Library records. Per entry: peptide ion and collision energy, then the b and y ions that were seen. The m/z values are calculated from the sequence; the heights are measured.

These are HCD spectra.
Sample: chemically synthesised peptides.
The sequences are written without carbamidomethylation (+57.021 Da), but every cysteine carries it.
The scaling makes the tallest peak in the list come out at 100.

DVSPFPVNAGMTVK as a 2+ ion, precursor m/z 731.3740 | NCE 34
147.113;18% [y1]
215.103;28% [b2]
246.181;2% [y2]
302.135;8% [b3]
347.229;9% [y3]
458.750;28% [y9++]
478.269;4% [y4]
532.284;8% [y10++]
535.291;8% [y5]
606.328;10% [y6]
720.371;30% [y7]
742.377;2% [b7]
819.439;13% [y8]
916.492;100% [y9]
1063.560;13% [y10]
1160.613;22% [y11]
1247.645;7% [y12]

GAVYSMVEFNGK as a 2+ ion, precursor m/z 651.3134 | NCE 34
129.066;11% [b2]
147.113;25% [y1]
204.134;25% [y2]
228.134;89% [b3]
318.177;59% [y3]
391.198;6% [b4]
456.218;7% [y8++]
465.246;70% [y4]
478.230;4% [b5]
594.288;71% [y5]
609.270;2% [b6]
693.357;65% [y6]
824.397;48% [y7]
911.429;100% [y8]
1074.492;65% [y9]
1173.561;4% [y10]

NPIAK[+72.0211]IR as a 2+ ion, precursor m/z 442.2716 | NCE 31
175.119;16% [y1]
212.103;13% [b2]
288.203;4% [y2]
325.187;8% [b3]
336.724;1% [y5++]
385.250;68% [y6++]
488.319;3% [y3]
559.356;100% [y4]
672.440;42% [y5]
769.493;7% [y6]

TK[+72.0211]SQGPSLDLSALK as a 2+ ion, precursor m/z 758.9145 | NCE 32
147.113;10% [y1]
260.197;9% [y2]
302.171;100% [b2]
331.234;7% [y3]
389.203;40% [b3]
418.266;15% [y4]
436.230;1% [b8++]
472.277;2% [y9++]
493.743;1% [b9++]
500.787;1% [y10++]
517.262;5% [b4]
531.350;17% [y5]
550.285;1% [b10++]
564.817;1% [y11++]
574.283;5% [b5]
593.801;1% [b11++]
646.377;13% [y6]
708.391;2% [y13++]
846.493;4% [y8]
871.452;1% [b8]
943.546;38% [y9]
986.479;2% [b9]
1000.567;60% [y10]
1099.563;1% [b10]
1128.626;10% [y11]
1215.658;78% [y12]
1257.632;1% [b12]
1415.774;1% [y13]

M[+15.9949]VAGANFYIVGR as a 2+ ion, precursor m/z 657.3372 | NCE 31
175.119;87% [y1]
232.140;31% [y2]
247.111;55% [b2]
318.148;47% [b3]
331.209;18% [y3]
375.170;4% [b4]
444.293;23% [y4]
446.207;3% [b5]
607.356;14% [y5]
707.318;4% [b7]
754.425;14% [y6]
868.468;21% [y7]
870.381;2% [b8]
939.505;30% [y8]
996.526;66% [y9]
1067.563;100% [y10]
1166.632;12% [y11]

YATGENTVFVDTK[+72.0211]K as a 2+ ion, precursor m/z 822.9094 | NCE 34
147.113;49% [y1]
235.108;64% [b2]
347.229;33% [y2]
448.277;25% [y3]
522.219;11% [b5]
563.304;45% [y4]
662.372;37% [y5]
809.440;100% [y6]
908.509;50% [y7]
1009.556;23% [y8]
1123.599;43% [y9]
1298.590;13% [b12]
1309.663;34% [y11]
1410.711;16% [y12]

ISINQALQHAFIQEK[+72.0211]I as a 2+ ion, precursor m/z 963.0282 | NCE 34
132.102;2% [y1]
201.123;32% [b2]
314.207;10% [b3]
332.218;100% [y2]
428.250;8% [b4]
461.261;8% [y3]
503.277;5% [b9++]
538.796;6% [b10++]
556.309;10% [b5]
589.319;3% [y4]
627.346;17% [b6]
702.403;5% [y5]
740.430;7% [b7]
797.423;4% [b14++]
868.489;8% [b8]
1005.548;42% [b9]
1057.568;7% [y8]
1076.585;59% [b10]
1223.653;74% [b11]
1336.737;36% [b12]
1369.747;6% [y11]
1464.796;14% [b13]
1593.838;20% [b14]
1611.849;27% [y13]

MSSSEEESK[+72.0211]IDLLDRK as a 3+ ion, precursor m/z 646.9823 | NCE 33
147.113;30% [y1]
219.080;53% [b2]
303.214;45% [y2]
306.112;5% [b3]
322.708;6% [y5++]
418.241;24% [y3]
531.325;34% [y4]
536.822;8% [y8++]
580.338;14% [y9++]
644.409;51% [y5]
644.859;14% [y10++]
709.380;34% [y11++]
759.436;100% [y6]
773.902;18% [y12++]
817.418;32% [y13++]
860.934;53% [y14++]
872.520;71% [y7]
904.450;54% [y15++]
1072.636;32% [y8]
1159.668;59% [y9]
1288.711;33% [y10]
1417.753;19% [y11]

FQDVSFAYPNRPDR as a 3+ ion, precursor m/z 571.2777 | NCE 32
175.119;29% [y1]
276.134;23% [b2]
290.146;1% [y2]
377.701;5% [y6++]
387.199;4% [y3]
391.161;15% [b3]
459.233;9% [y7++]
490.230;1% [b4]
494.752;7% [y8++]
543.300;1% [y4]
568.286;12% [y9++]
577.262;1% [b5]
611.802;48% [y10++]
657.343;1% [y5]
661.336;39% [y11++]
718.849;100% [y12++]
724.330;1% [b6]
754.395;4% [y6]
782.879;11% [y13++]
917.459;1% [y7]
958.430;1% [b8]
988.496;1% [y8]
1222.596;1% [y10]

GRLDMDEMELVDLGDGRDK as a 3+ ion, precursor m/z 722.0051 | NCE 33
147.113;34% [y1]
214.130;6% [b2]
380.701;17% [y7++]
438.215;6% [y8++]
442.241;9% [b4]
475.262;28% [y4]
590.289;7% [y5]
647.311;56% [y6]
688.308;22% [b6]
760.395;48% [y7]
817.351;52% [b7]
875.422;68% [y8]
948.391;40% [b8]
974.490;31% [y9]
1077.434;100% [b9]
1087.574;12% [y10]
1190.518;46% [b10]
1404.613;17% [b12]